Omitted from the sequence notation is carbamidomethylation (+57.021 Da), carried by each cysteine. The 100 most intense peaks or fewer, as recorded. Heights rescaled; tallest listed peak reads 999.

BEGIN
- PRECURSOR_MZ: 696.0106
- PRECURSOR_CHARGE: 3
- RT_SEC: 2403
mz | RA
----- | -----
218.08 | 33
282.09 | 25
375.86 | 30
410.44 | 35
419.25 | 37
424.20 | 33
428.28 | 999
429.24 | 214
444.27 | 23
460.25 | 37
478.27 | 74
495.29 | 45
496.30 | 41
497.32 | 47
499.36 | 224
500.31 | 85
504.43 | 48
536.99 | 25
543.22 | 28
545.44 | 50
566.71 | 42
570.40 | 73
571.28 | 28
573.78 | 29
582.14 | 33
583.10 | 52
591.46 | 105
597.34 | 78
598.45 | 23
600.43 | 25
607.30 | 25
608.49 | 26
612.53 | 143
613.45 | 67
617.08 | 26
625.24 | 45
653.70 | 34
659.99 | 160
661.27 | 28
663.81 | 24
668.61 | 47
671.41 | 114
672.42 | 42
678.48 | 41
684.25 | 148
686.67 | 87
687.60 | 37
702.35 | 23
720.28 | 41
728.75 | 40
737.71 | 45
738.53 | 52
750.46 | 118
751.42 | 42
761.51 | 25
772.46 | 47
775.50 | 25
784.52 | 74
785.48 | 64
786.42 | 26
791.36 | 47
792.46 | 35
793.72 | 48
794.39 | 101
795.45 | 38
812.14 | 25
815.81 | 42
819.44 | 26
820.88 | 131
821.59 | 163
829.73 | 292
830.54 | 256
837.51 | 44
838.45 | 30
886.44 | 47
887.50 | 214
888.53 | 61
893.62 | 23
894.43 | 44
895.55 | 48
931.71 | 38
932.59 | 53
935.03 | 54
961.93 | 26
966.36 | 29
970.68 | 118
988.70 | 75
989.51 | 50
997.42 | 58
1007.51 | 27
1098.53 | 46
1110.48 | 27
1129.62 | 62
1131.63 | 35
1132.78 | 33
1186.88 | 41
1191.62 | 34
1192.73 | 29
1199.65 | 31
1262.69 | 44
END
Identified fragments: y4 (428.28); y5 (499.36); y6 (612.53); y7 (772.46); y8 (887.50); b4 (478.27); b7 (750.46); b8 (837.51); b9 (997.42); b10 (1098.53); b11 (1199.65); b14^2 (794.39); b15^2 (829.73); b18^2 (970.68); y12-H2O^2 (659.99); b8-H2O (819.44); b11-H2O^2 (591.46); b15-H2O^2 (820.88); y4 iso1 (429.24); y5 iso1 (500.31); y6 iso1 (613.45); b7 iso1 (751.42); b8 iso1 (838.45); y8 iso1 (888.53)
Possible peptides:
1) HNIISNASCTTN[Deamidated]CLAPLAK (99%)
Elemental formula: C86H144N26O30S2 | Bonds covered: 11 of 18 | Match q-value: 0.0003 | From protein: Glyceraldehyde-3-phosphate dehydrogenase (H641_06730, U1EWK7) | Residues: 145-163 | Organism: Cutibacterium granulosum | Order not fixed by the main ion series: H1-I4, S5-A7, P16-A18

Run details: The origin of the sample is Cutibacterium granulosum DSM 20700. The enzyme used for digestion was trypsin. The fragmentation method was CID, and the measurements were made on Orbitrap Fusion Lumos. Expect fragment mass errors of up to 0.5 m/z.